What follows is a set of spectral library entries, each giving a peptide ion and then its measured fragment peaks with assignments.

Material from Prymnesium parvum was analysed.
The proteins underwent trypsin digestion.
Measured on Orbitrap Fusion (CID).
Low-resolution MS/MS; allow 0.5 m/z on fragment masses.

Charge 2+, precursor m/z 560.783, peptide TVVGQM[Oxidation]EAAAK
173.10 15 a2+
175.15 5
186.15 13
187.11 13
201.13 19 b2+
204.03 8
218.21 4 y2+
232.16 13
244.07 8
262.03 7
274.11 9
284.09 5
300.19 10 b3+
302.09 4
316.12 4
354.04 6
354.38 4
357.20 4 b4+
358.16 4
360.16 5 y4+
375.20 6
387.06 5
397.29 5
408.27 4
415.14 5
418.17 15
432.17 6
460.80 68 y9++
461.23 23
467.81 19
468.20 13 b5-NH3+
468.75 4
489.23 9 y5+
489.80 100
490.25 41
491.07 5
499.39 6
500.06 4
504.15 4
515.27 4
517.18 8
518.19 5
525.25 6
526.22 4
529.19 7
534.14 5
542.79 5
543.36 69
544.30 21
551.71 16
552.20 36 parent-H2O++
618.17 6
747.41 6 y7-NH3+
749.51 37
750.50 19
764.41 4 y7+
821.45 26 y8+
822.44 8 y8+ iso1
848.53 7
849.34 4
920.48 32 y9+
921.35 8 y9+ iso1
935.46 49
974.54 5 b10+
Reliability: almost certain, 99%

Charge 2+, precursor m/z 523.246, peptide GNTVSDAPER
172.13 2 b2+
175.15 2 y1+
255.09 4 b3-H2O+
273.12 6 b3+
288.21 1
309.16 1
326.21 2
327.14 1
336.17 3
344.24 2 a4+
354.20 18 b4-H2O+
355.21 2
372.21 16 b4+
401.24 22 y3+
423.30 1
428.69 6 y8-H2O++
437.70 3 y8++
441.19 4 b5-H2O+
459.12 5 b5+
472.31 11 y4+
495.32 1
505.24 8
505.77 6
506.34 5
513.75 4
514.25 100 parent-H2O++
514.84 10
556.30 2 b6-H2O+
574.21 3 b6+
574.55 1
587.30 10 y5+
627.24 2 b7-H2O+
627.56 1
628.30 5 b7-NH3+
645.31 8 b7+
674.35 58 y6+
773.46 11 y7+
860.45 2
871.42 2 b9+
874.40 4 y8+
898.36 1
Reliability: almost certain, 99%

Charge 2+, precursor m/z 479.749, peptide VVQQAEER
147.11 7
158.14 7 y1-NH3+
171.17 19 a2+
175.16 41 y1+
199.17 37 b2+
200.12 13
204.08 15
246.14 10
249.21 7
255.10 10
263.09 12
272.09 6
289.11 6
304.24 12 y2+
305.21 7
306.05 6
317.25 6
318.05 6
327.28 27 b3+
334.14 7
336.10 10
346.13 16
347.08 10
363.20 26
365.16 21
371.67 15
372.20 7
373.12 6
380.07 6
380.68 46 y6++
381.21 21
416.18 14 y3-NH3+
420.23 33
427.23 6
430.58 11
430.92 7
432.18 6
433.09 13 y3+
433.43 7
434.12 9
436.26 10
444.24 34
445.33 25
453.54 6
456.35 7
458.17 7
461.78 8
462.21 100
463.14 52
470.74 20
471.18 61 parent-H2O++
471.77 19
504.20 23 y4+
526.43 9 b5+
527.10 6
579.19 7
631.47 10
632.36 17 y5+
633.26 11
655.24 7 b6+
743.20 9
760.32 72 y6+
761.33 42 y6+ iso1
784.34 9 b7+
Reliability: almost certain, 99%